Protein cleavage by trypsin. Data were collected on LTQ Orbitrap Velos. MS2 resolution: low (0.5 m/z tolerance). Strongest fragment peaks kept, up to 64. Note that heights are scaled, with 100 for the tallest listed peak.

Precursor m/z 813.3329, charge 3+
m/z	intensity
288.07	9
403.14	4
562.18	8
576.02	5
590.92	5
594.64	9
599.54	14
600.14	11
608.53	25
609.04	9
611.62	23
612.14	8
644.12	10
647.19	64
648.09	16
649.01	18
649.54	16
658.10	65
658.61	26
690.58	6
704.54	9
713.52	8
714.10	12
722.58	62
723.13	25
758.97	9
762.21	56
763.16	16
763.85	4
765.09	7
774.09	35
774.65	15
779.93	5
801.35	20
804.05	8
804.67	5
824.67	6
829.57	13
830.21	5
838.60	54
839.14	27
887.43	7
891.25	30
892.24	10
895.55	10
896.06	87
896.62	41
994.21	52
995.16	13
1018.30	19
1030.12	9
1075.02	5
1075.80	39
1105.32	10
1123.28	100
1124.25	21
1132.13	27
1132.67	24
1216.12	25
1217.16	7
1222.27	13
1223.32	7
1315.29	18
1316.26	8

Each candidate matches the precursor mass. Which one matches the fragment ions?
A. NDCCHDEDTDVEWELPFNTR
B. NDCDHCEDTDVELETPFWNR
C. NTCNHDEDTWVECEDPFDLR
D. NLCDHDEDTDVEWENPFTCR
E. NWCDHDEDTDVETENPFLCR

C - NTCNHDEDTWVECEDPFDLR.

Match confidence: 0.90
Identified fragments:
y2	288.07
y3	403.14
y5	647.19
y6	762.21
y7	891.25
y8	994.21
y9	1123.28
y9^2+	562.18
y10	1222.27
y10^2+	611.62
y11^2+	704.54
b9	1030.12
b10	1216.12
b10^2+	608.53
b11	1315.29
b11^2+	658.10
b12^2+	722.58
b13^2+	774.09
b14^2+	838.60
b15^2+	896.06
b17^2+	1018.30
b18^2+	1075.80
b19^2+	1132.13
y9-H2O	1105.32
b10-H2O^2+	599.54
b12-H2O^2+	713.52
b13-H2O^2+	765.09
b11-NH3^2+ or b11-H2O^2+	649.54
y5 isotope	648.09
y6 isotope	763.16
y7 isotope	892.24
y8 isotope	995.16
y9 isotope	1124.25
b10 isotope	1217.16
y10 isotope	1223.32
b11 isotope	1316.26